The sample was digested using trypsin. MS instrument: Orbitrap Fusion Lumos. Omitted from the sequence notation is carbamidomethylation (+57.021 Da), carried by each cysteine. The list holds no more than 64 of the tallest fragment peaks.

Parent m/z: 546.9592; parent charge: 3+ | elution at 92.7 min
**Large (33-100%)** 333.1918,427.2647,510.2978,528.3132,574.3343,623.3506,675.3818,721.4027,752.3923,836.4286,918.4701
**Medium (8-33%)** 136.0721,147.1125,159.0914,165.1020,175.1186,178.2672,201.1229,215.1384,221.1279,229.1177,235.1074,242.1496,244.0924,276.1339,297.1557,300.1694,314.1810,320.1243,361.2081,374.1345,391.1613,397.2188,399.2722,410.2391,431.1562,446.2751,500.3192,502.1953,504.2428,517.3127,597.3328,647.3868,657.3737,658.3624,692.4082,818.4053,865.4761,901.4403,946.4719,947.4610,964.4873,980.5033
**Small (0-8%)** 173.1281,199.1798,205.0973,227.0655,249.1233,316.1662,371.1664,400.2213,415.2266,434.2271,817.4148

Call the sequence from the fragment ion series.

Neutral mass 1637.856 Da (precursor m/z 546.9592, 3+).

y ladder, starting at 19.018 for water plus a proton, read from the C-terminus:
y1 147.1125: +128.0947 = K
y2 333.1918: +186.0793 = W
y3 446.2751: +113.0833 = L/I
y4 517.3127: +71.0376 = A
y5 574.3343: +57.0216 = G
y6 721.4027: +147.0684 = F
y7 836.4286: +115.0259 = D
y8 964.4873: +128.0587 = Q
Last y -> MH+ (whole peptide): 674.38 = a gap, not read here

b series from the N-terminal end, starting value H+ (1.007):
b? 314.1810: +313.1737 = a gap, not read here
b? 427.2647: +113.0837 = L/I
b? 528.3132: +101.0485 = T
b? 675.3818: +147.0686 = F
b? 918.4701: +243.0883 = a gap that fits D + Q, or E + N, or G + W (order open)

So far the sequence reads [313.1737]LTFQDFGALWK, with masses in place of the unread parts. L = Leu or Ile.

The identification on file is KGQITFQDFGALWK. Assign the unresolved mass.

313.1737 = KGQ (calculated 313.175)
Whole peptide: calculated 1637.857 Da, measured 1637.856.

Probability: 0.99
Fragment annotation: 147.1125 [y1]; 333.1918 [y2]; 446.2751 [y3]; 517.3127 [y4]; 574.3343 [y5]; 721.4027 [y6]; 361.2081 [y6^2]; 836.4286 [y7]; 964.4873 [y8]; 314.1810 [b3]; 427.2647 [b4]; 528.3132 [b5]; 675.3818 [b6]; 918.4701 [b8]; 316.1662 [y2-NH3]; 946.4719 [y8-H2O]; 947.4610 [y8-NH3]; 297.1557 [b3-NH3]; 410.2391 [b4-NH3]; 510.2978 [b5-H2O]; 657.3737 [b6-H2O]; 901.4403 [b8-NH3]; 399.2722 [a4]; 500.3192 [a5]; 647.3868 [a6]; 205.0973 [internal FG]; 215.1384 [internal IT]; 221.1279 [internal TF-CO]; 242.1496 [internal QI]; 244.0924 [internal QD]; 249.1233 [internal TF]; 276.1339 [internal FQ]; 300.1694 [internal LW]; 320.1243 [internal DFG]; 391.1613 [internal FQD]; 400.2213 [internal GQIT]; 159.0914 [immonium W]